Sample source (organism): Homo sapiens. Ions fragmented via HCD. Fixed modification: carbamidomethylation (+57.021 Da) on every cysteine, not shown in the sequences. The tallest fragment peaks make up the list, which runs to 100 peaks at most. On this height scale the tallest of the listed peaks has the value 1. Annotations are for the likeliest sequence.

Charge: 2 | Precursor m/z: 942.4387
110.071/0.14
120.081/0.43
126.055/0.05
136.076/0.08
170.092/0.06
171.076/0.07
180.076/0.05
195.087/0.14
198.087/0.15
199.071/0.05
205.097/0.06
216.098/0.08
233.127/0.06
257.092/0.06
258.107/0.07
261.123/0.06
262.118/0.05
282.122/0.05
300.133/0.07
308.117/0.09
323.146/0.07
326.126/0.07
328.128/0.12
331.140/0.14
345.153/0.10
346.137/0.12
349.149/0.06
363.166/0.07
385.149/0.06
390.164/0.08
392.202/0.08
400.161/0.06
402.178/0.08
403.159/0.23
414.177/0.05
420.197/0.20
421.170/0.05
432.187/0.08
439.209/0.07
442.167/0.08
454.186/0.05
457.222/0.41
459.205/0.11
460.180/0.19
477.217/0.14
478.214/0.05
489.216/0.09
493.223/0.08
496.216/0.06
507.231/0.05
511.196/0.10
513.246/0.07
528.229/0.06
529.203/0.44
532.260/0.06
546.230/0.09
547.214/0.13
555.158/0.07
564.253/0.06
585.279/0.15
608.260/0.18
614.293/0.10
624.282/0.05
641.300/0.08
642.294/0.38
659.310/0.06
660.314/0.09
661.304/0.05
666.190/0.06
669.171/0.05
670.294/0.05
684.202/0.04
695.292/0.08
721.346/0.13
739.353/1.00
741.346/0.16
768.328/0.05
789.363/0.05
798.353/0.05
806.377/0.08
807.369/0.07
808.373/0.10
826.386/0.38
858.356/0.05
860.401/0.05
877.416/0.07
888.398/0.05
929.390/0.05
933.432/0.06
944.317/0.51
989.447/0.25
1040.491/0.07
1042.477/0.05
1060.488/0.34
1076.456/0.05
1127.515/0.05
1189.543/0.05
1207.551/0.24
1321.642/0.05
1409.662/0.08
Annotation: y8 (739.35), Imm-F (120.08), y4 (457.22), y7 (642.29), y9 (826.39), y11 (1060.49), y10 (989.45), y12 (1207.55), b4-NH3 (403.16), int PGGAH (420.20), b5-NH3 (460.18), y6 (585.28), b2-H2O (198.09), Imm-H (110.07), int HG (195.09), int PGGAHG (477.22), b6-NH3 (547.21), b3-NH3 (346.14), y9-H2O (808.37), b3-H2O (345.15), b6-H2O (546.23), b4-H2O (402.18), Imm-Y (136.08), b2 (216.10), b8-H2O (806.38), b3 (363.17), int GGAH (323.15), b9-H2O (877.42), int HGM (326.13), b10-H2O (1040.49), y4-H2O (439.21), b8-NH3 (807.37), parent-H2O^2 (933.43), int SFGG (349.15), b7-H2O (659.31), int FG (205.10), b11-H2O (1127.52), y11-H2O (1042.48), y12-H2O (1189.54), int FGG (262.12), b2-NH3 (199.07)
Top hit: QSFGGSLFAYSPGGAHGML
Conf.: 0.99
Close rivals: nothing close
Formula: C85H122N22O25S
Theoretical neutral mass: 1882.8672 Da
Precursor error: -2.3 ppm
Intensity explained: 57%
Source protein: AT-rich interactive domain-containing protein 3A (ARID3A, Q99856)
Taxon: Homo sapiens
Precursor neutral mass: 1882.863 Da
Stretches of unproven order: Q1-S2, G4-L7, G14-A15, H16-L19